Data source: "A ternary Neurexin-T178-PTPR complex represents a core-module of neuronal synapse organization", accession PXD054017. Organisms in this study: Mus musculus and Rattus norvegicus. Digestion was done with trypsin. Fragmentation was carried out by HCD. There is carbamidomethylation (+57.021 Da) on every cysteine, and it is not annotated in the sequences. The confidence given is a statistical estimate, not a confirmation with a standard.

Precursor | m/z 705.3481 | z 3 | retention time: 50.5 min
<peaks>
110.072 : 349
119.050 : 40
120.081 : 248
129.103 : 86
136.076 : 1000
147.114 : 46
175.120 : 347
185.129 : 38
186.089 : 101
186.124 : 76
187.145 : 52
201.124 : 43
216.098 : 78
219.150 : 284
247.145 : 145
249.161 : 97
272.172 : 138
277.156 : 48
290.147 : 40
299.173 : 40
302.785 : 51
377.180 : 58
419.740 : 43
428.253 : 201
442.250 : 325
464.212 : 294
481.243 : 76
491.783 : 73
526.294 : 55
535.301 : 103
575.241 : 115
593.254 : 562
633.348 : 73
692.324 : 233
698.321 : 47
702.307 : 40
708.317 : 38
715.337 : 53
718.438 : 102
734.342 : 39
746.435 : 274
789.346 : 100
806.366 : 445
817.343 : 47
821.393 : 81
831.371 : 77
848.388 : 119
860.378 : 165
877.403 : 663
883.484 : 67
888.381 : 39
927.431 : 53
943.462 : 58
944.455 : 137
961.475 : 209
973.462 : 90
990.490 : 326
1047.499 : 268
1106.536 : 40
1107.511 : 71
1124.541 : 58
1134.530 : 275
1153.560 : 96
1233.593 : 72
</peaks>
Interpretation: FVSQTNGNLYIANVESSDR (99%)
PTMs: none
Calculated monoisotopic mass: 2113.0076 Da
Explained intensity: 66%
Backbone bonds with an ion: 12 of 18
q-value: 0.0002
Measured neutral mass: 2113.022 Da
Fragment ions: y1 (175.120), y2 (290.147), y3 (377.180), y4 (464.212), y5 (593.254), y6 (692.324), y7 (806.366), y8 (877.403), y9 (990.490), y10 (1153.560), b2 (247.145), b8 (848.388), b9 (961.475), b10 (1124.541), y5-H2O (575.241), y7-NH3 (789.346), y8-NH3 (860.378), y9-NH3 (973.462), b8-NH3 (831.371), b9-H2O (943.462), b9-NH3 (944.455), b10-H2O (1106.536), b10-NH3 (1107.511), a2 (219.150), IA internal (185.129), AN internal (186.089), SQ internal (216.098), LY-CO internal (249.161), LY internal (277.156), IAN internal (299.173), immonium F (120.081), immonium Y (136.076)
Probable co-eluting peptide: RPPAPNLHVSPELFCEPR, charge 3, m/z 706.03; its peaks: y2 (272.172), b6 (633.348), y5 (708.317), b7 (746.435), y8 (1047.499), y9 (1134.530), y10 (1233.593)